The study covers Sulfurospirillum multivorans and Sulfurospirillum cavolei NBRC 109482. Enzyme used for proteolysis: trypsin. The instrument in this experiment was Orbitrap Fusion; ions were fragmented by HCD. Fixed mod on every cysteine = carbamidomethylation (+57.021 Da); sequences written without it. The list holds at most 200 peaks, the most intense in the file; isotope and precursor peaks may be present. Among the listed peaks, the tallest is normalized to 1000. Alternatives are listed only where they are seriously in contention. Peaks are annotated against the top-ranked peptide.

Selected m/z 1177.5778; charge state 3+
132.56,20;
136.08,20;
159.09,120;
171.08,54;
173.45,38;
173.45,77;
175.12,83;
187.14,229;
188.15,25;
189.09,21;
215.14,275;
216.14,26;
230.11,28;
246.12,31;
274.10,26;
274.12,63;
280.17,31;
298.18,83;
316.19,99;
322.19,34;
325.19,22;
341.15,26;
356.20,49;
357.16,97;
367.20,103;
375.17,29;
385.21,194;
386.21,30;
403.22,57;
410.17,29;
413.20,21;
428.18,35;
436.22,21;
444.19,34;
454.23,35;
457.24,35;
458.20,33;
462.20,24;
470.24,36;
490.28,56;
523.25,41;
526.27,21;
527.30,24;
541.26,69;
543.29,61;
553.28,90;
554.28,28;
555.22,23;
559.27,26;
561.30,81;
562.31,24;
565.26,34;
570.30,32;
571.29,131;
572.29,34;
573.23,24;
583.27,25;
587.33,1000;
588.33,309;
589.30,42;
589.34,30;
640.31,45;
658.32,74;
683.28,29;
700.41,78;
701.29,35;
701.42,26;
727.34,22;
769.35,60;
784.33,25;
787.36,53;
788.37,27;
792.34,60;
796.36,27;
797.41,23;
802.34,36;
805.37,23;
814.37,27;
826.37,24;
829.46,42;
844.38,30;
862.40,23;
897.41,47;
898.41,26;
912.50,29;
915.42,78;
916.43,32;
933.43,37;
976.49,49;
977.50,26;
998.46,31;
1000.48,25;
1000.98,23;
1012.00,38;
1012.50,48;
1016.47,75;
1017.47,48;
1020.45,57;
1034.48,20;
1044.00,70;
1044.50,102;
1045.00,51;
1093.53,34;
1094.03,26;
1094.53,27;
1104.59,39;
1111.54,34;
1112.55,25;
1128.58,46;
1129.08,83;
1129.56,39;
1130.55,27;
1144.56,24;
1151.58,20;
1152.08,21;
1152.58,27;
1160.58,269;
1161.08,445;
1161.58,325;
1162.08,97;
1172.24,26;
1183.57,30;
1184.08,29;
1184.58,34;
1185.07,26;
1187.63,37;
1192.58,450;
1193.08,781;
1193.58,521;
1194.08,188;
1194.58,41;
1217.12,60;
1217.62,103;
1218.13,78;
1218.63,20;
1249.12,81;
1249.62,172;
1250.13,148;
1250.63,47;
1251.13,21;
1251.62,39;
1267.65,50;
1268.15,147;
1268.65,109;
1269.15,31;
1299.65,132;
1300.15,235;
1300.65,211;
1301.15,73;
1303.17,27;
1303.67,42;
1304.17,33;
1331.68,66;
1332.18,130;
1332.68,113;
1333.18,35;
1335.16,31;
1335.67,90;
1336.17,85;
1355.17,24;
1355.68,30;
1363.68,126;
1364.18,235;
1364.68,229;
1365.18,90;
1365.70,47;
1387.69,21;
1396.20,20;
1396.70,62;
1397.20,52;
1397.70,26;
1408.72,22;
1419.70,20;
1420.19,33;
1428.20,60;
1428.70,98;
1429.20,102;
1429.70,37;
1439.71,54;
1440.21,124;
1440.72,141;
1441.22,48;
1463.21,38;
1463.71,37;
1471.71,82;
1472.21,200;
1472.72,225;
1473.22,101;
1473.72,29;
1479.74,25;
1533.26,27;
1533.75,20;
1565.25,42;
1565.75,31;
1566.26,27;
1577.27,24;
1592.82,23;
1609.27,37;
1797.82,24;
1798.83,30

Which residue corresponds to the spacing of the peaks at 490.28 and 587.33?
Peak-to-peak difference 97.05; matches proline (P), residue mass 97.05.

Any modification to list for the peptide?
Yes, oxidation on M22 and oxidation on M24.

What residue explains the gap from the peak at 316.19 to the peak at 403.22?
They sit 87.03 apart, and that matches serine (S) (residue mass 87.03).

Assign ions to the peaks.
ion	m/z
y1 +R	175.12
y2 +F	322.19
y4 +PA	490.28
y5 +P	587.33
y6 +I	700.41
y7 +E	829.46
y8 +M(ox)	976.49
y9 +K	1104.59
y12 +DIM(ox)	1479.74
y13 +L	1592.82
y16^2 +YED	1000.48
y17^2 +S	1044.00
y18^2 +V	1093.53
y20^2 +PT	1192.58
y21^2 +L	1249.12
y22^2 +T	1299.65
y23^2 +A	1335.16
y24^2 +G	1363.68
y25^2 +E	1428.20
y26^2 +S	1471.71
b2 +TL	215.14
b3 +T	316.19
b4 +S	403.22
b5 +W	589.30
b7 +SE	805.37
b8 +G	862.40
b9 +A	933.43
b10 +T	1034.48
y5-NH3	570.30
y8-CH4SO	912.50
y10-CH4SO	1187.63
y17-CH4SO^2	1012.00
y20-CH4SO^2	1160.58
y20-H2O^2	1183.57
y21-CH4SO^2	1217.12
y22-CH4SO^2	1267.65
y23-CH4SO^2	1303.17
y24-CH4SO^2	1331.68
y24-NH3^2	1355.17
y25-CH4SO^2	1396.20
y25-NH3^2	1419.70
y26-CH4SO^2	1439.71
y26-NH3^2	1463.21
b3-H2O	298.18
b4-H2O	385.21
b5-H2O	571.29
b6-H2O	658.32
b7-H2O	787.36
b8-H2O	844.38
b9-H2O	915.42
b10-H2O	1016.47
b11-H2O	1129.56
a2	187.14
a5	561.30
internal-TS-H2O	171.08
internal-TS	189.09
internal-GAT	230.11
internal-SW-CO	246.12
internal-SEG	274.10
internal-SW	274.12
internal-TSW-H2O	357.16
internal-TSW	375.17
internal-TSWS	462.20
Imm-Y	136.08
Imm-W	159.09
a2 isotope	188.15
b2 isotope	216.14
b4-H2O isotope	386.21
a5 isotope	562.31
b5-H2O isotope	572.29
y5 isotope	588.33
y5 2nd isotope	589.34
y6 isotope	701.42
b7-H2O isotope	788.37
b9-H2O isotope	916.43
y8 isotope	977.50
y16^2 isotope	1000.98
y17-CH4SO^2 isotope	1012.50
b10-H2O isotope	1017.47
y17^2 isotope	1044.50
y17^2 2nd isotope	1045.00
y18^2 isotope	1094.03
y18^2 2nd isotope	1094.53
b11-H2O isotope	1130.55
y20-CH4SO^2 isotope	1161.08
y20-CH4SO^2 2nd isotope	1161.58
y20-CH4SO^2 3rd isotope	1162.08
y20-H2O^2 isotope	1184.08
y20-H2O^2 2nd isotope	1184.58
y20-H2O^2 3rd isotope	1185.07
y20^2 isotope	1193.08
y20^2 2nd isotope	1193.58
y20^2 3rd isotope	1194.08
y21-CH4SO^2 isotope	1217.62
y21-CH4SO^2 2nd isotope	1218.13
y21-CH4SO^2 3rd isotope	1218.63
y21^2 isotope	1249.62
y21^2 2nd isotope	1250.13
y21^2 3rd isotope	1250.63
y22-CH4SO^2 isotope	1268.15
y22-CH4SO^2 2nd isotope	1268.65
y22-CH4SO^2 3rd isotope	1269.15
y22^2 isotope	1300.15
y22^2 2nd isotope	1300.65
y22^2 3rd isotope	1301.15
y23-CH4SO^2 isotope	1303.67
y23-CH4SO^2 2nd isotope	1304.17
y24-CH4SO^2 isotope	1332.18
y24-CH4SO^2 2nd isotope	1332.68
y24-CH4SO^2 3rd isotope	1333.18
y23^2 isotope	1335.67
y23^2 2nd isotope	1336.17
y24-NH3^2 isotope	1355.68
y24^2 isotope	1364.18
y24^2 2nd isotope	1364.68
y24^2 3rd isotope	1365.18
y25-CH4SO^2 isotope	1396.70
y25-CH4SO^2 2nd isotope	1397.20
y25-CH4SO^2 3rd isotope	1397.70
y25-NH3^2 isotope	1420.19
y25^2 isotope	1428.70
y25^2 2nd isotope	1429.20
y25^2 3rd isotope	1429.70
y26-CH4SO^2 isotope	1440.21
y26-CH4SO^2 2nd isotope	1440.72
y26-CH4SO^2 3rd isotope	1441.22
y26-NH3^2 isotope	1463.71
y26^2 isotope	1472.21
y26^2 2nd isotope	1472.72
y26^2 3rd isotope	1473.22

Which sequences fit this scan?
TLTSWSEGATLPTVSYEDLDIM(ox)KM(ox)EIPPAFR - confident

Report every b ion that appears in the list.
b2, b3, b4, b5, b7, b8, b9 and b10.

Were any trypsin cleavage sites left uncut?
1, after K23.

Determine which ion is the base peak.
m/z 587.33 is y5: the last 5 residues (PPAFR), charge 1+.